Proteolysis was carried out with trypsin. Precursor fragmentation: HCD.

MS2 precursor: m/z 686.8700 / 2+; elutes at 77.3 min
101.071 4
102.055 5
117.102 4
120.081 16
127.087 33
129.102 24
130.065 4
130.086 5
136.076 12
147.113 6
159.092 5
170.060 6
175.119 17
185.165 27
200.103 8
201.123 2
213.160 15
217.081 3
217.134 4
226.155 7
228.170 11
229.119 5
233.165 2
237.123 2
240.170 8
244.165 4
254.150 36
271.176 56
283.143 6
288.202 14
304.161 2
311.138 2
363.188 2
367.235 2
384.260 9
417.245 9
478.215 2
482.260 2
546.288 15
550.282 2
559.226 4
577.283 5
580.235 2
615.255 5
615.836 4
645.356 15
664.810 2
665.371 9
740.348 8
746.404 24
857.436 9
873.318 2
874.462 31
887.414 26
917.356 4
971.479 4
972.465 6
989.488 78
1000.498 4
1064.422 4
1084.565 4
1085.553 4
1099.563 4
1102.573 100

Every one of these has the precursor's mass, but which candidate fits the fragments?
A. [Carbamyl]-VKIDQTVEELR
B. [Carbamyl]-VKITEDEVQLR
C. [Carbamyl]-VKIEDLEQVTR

Answer: A
The number of matched b and y ions is 13 for A, 8 for B and 6 for C.

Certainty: highly likely
Ion assignments: {"y1": 175.119, "y2": 288.202, "y3": 417.245, "y4": 546.288, "y5": 645.356, "y6": 746.404, "y7": 874.462, "y8": 989.488, "y9": 1102.573, "y10²⁺": 615.836, "b2": 271.176, "b3": 384.260, "b9": 1085.553, "y7-NH3": 857.436, "y8-H2O": 971.479, "y8-NH3": 972.465, "y9-H2O": 1084.565, "b2-NH3": 254.150, "b3-NH3": 367.235, "b4-NH3": 482.260, "int. TV": 201.123, "int. ID": 229.119, "imm(Q)": 101.071, "imm(E)": 102.055}